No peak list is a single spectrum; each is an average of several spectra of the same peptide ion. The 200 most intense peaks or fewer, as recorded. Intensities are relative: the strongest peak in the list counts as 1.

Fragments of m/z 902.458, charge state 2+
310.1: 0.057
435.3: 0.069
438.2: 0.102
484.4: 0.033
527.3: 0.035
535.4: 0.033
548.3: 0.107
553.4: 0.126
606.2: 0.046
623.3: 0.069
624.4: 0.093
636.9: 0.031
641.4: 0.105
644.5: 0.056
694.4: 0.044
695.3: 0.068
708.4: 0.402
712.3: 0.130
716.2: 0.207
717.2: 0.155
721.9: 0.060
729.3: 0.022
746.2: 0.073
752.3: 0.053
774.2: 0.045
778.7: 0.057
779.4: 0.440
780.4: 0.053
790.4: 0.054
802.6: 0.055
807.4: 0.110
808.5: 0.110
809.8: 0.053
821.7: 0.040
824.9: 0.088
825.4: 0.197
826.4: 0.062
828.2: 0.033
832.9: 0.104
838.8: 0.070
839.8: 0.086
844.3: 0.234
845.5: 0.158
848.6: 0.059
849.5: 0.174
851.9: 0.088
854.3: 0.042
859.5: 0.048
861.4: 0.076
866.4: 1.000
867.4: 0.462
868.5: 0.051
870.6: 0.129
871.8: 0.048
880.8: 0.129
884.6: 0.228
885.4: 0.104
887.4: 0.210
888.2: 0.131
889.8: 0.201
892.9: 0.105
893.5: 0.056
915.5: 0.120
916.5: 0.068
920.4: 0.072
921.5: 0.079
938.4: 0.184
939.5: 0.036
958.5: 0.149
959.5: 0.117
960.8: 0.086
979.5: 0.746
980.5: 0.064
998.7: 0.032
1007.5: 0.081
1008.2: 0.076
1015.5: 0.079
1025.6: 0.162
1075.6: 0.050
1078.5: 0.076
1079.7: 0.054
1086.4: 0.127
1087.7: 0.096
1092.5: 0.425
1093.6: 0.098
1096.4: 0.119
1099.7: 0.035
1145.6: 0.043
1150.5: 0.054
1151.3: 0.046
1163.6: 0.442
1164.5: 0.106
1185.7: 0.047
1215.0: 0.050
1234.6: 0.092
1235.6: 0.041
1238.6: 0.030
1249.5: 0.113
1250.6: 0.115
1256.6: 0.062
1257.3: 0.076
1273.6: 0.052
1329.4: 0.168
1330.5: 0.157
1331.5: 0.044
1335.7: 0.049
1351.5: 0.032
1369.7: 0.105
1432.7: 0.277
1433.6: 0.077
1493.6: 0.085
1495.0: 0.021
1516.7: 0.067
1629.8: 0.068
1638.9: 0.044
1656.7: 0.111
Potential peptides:
#1 GEANPTAAILSAC(cam)LM(ox)LR	99%
Explained intensity: 52%
Taxon: Schizosaccharomyces pombe
Matched peaks:
  866.4 y7
  979.5 y8
  867.4 y7 M+1
  1163.6 y10
  779.4 y6
  1092.5 y9
  708.4 y5
  1432.7 y13
  825.4 b9
  938.4 b10
  1025.6 b11
  712.3 b8
  1096.4 b12
  807.4 b9-H2O
  548.3 y4
  1164.5 y10 M+1
  641.4 b7
  1369.7 b14
  1093.6 y9 M+1
  1234.6 y11
  1007.5 b11-H2O
  921.5 b10-NH3
  1433.6 y13 M+1
  1078.5 b12-H2O
  920.4 b10-H2O
  623.3 b7-H2O
  435.3 y3
  695.3 b8-NH3
  1629.8 b16
  1516.7 b15
  980.5 y8 M+1
  1256.6 b13
  826.4 b9 M+1
  893.5 precursor-H2O++
  1079.7 b12-H2O M+1
  780.4 y6 M+1
  1075.6 y9-NH3
  1335.7 y12
  1145.6 y10-H2O
  1235.6 y11 M+1
  939.5 b10 M+1
  1238.6 b13-H2O

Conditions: Sample from Schizosaccharomyces pombe. The peptide ions were fragmented by CID. The fragment scans are low resolution (about ±0.5 m/z).